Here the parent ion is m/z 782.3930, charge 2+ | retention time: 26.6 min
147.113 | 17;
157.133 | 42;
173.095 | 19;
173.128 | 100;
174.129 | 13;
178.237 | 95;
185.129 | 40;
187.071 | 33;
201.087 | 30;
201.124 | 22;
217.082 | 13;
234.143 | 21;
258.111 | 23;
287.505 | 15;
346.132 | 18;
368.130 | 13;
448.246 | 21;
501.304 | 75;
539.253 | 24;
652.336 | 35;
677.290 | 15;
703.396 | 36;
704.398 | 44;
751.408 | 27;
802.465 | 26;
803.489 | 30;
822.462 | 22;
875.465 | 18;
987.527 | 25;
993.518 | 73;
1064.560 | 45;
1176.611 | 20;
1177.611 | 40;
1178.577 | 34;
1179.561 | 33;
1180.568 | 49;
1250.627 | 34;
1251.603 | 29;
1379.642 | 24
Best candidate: AIEADAGNAVLYSNR
Reliability: 0.99
Modifications: none
Monoisotopic mass: 1562.7689 Da
Intensity explained: 35%
Backbone bonds with an ion: 9 of 14
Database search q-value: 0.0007
Protein: Uncharacterized protein (I4F81_001077, A0ACC3BKX9)
Location: 38-52
Measured neutral mass: 1562.771 Da
Residues the ladder does not order: A1-I2, G7-N8, Y12-R15
Peak labels:
147.113 | 17 = none;
157.133 | 42 = a_2;
173.095 | 19 = none;
173.128 | 100 = none;
174.129 | 13 = none;
178.237 | 95 = none;
185.129 | 40 = b_2;
187.071 | 33 = none;
201.087 | 30 = none;
201.124 | 22 = none;
217.082 | 13 = none;
234.143 | 21 = none;
258.111 | 23 = none;
287.505 | 15 = none;
346.132 | 18 = none;
368.130 | 13 = none;
448.246 | 21 = none;
501.304 | 75 = none;
539.253 | 24 = y_4;
652.336 | 35 = y_5;
677.290 | 15 = none;
703.396 | 36 = none;
704.398 | 44 = none;
751.408 | 27 = y_6;
802.465 | 26 = none;
803.489 | 30 = none;
822.462 | 22 = y_7;
875.465 | 18 = none;
987.527 | 25 = none;
993.518 | 73 = y_9;
1064.560 | 45 = y_10;
1176.611 | 20 = none;
1177.611 | 40 = none;
1178.577 | 34 = none;
1179.561 | 33 = y_11;
1180.568 | 49 = y_11 isotope;
1250.627 | 34 = y_12;
1251.603 | 29 = none;
1379.642 | 24 = y_13

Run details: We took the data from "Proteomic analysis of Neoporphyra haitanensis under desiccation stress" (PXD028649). The origin of the sample is Pyropia haitanensis. Sample conditions: material: thalli; treatment: desiccation to 5% relative water content. The protease used was trypsin. Setup: Orbitrap Fusion Lumos, HCD.